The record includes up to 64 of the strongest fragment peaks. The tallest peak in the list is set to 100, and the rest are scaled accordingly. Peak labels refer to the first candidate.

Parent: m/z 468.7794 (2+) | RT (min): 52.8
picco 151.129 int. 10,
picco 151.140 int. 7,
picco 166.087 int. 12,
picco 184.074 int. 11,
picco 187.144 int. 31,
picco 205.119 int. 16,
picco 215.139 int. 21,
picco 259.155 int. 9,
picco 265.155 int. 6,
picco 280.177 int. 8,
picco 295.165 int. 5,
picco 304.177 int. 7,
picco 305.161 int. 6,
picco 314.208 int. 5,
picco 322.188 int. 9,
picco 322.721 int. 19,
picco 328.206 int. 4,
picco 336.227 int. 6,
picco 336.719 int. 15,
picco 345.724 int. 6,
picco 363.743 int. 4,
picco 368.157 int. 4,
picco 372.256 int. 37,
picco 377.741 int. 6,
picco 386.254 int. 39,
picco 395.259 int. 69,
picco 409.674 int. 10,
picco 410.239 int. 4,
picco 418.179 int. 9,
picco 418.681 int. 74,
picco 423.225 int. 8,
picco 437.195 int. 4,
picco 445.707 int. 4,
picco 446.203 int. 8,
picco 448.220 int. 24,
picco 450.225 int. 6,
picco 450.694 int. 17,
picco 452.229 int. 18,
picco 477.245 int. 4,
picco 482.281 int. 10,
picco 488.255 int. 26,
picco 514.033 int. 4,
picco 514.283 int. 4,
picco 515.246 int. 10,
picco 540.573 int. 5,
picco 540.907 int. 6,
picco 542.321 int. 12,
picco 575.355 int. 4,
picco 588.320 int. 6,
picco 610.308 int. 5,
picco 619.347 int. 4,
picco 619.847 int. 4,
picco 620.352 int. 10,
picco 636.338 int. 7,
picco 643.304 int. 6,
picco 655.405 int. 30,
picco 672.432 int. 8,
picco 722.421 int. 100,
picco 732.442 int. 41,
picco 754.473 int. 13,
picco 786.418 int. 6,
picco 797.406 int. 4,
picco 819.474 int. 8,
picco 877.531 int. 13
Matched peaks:
y2 +SV: 205.12
y5 +RTI: 575.36
y6 +F: 722.42
b2 +TI: 215.14
b6: 732.44
b7 +S: 819.47
b7^2+: 410.24
a2: 187.14
Match: TIFRTISV
Match confidence: 0.98
Mods: none | Elemental formula: C43H73N11O12 | Theoretical neutral mass: 935.5440 Da | Precursor mass error: +0.2 ppm | Cleavages seen: 4 of 7 | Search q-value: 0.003 | Source protein: Glutamate-rich WD repeat-containing protein 1 (GRWD1, Q9BQ67) | Taxon: Homo sapiens | Residues the ladder does not order: T1-I2, R4-I6

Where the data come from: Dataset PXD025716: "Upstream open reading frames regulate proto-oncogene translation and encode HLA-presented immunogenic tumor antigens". Organism(s): Homo sapiens. Sample conditions: material: CD34-enriched hematopoietic progenitor cells from mobilized blood; clinical group: benign (no hematological malignancy); extract: HLA class I peptides (W6/32 immunoaffinity); method: nano-LC-MS/MS, Orbitrap Fusion Lumos, CID, positive. No protease was added before measurement. Precursors were fragmented using CID.